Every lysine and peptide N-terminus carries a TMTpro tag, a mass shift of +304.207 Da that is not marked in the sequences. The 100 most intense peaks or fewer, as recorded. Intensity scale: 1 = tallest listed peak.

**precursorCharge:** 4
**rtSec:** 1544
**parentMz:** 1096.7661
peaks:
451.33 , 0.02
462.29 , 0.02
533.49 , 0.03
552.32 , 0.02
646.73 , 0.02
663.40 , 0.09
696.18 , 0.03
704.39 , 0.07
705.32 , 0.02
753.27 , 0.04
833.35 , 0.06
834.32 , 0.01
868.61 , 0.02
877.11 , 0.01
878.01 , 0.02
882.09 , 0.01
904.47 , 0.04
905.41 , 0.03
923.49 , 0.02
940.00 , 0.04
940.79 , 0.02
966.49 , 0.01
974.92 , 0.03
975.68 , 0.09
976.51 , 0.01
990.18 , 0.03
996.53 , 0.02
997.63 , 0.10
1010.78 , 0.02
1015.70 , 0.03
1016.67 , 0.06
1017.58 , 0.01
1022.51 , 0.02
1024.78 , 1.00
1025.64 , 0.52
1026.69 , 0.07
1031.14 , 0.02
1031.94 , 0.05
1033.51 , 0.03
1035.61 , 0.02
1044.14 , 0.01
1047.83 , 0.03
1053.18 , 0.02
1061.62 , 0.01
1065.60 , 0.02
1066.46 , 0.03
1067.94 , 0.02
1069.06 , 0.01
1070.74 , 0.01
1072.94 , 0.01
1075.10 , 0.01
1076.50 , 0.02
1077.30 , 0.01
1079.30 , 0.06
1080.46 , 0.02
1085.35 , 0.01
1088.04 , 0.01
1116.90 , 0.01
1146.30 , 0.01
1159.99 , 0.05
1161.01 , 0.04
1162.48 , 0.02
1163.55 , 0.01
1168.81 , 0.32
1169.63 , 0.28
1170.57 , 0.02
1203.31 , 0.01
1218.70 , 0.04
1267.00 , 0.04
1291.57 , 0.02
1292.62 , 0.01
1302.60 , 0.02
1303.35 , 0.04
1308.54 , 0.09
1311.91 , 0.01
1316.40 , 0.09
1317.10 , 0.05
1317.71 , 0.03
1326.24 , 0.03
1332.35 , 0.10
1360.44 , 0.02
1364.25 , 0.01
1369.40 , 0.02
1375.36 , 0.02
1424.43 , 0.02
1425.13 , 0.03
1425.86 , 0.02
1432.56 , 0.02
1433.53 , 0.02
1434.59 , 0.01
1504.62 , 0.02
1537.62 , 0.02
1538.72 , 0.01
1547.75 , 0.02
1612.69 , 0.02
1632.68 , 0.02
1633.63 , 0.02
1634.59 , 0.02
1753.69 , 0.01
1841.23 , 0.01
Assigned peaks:
ion	m/z
b4^2+	533.49
b7^2+	696.18
y6	704.39
y6 isotope	705.32
y8	904.47
y8 isotope	905.41
b13^2+	940.00
b14^2+	975.68
b15^2+	1024.78
y9	1033.51
b4	1065.60
y19^2+	1076.50
y10	1162.48
y10 isotope	1163.55
y21^2+	1168.81
y11	1291.57
y11 isotope	1292.62
b21-17^2+ or b32^3+	1308.54
b21^2+	1316.40
Best match: AKQEPEVN[Deamidated]GGSGDAVPSGNEVSENMEEEAENQAESR
Estimated confidence: tentative, 45%
Also possible: AKQEPEVNGGSGDAVPSGNEVSENMEEEAENQAESR selected as M+1 - speculative, 15%; AKQEPEVNGGSGDAVPSGNEVSEN[Deamidated]MEEEAENQAESR - speculative, 15%; AKQ[Deamidated]EPEVNGGSGDAVPSGNEVSENMEEEAENQAESR - speculative, 10%; other - speculative, 15%
Organism: Homo sapiens; Observed mass: 4383.035 Da

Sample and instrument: The sample comes from Homo sapiens. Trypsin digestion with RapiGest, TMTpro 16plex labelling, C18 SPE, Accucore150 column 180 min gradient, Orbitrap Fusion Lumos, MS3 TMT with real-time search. Sample details: strain: HEK293T; material: cultured cells; extract: AHA-labelled newly synthesized proteins, streptavidin enrichment. Proteolysis: trypsin. Tandem mass spectra were obtained on Orbitrap Fusion Lumos by means of CID fragmentation. Expect fragment mass errors of up to 0.5 m/z.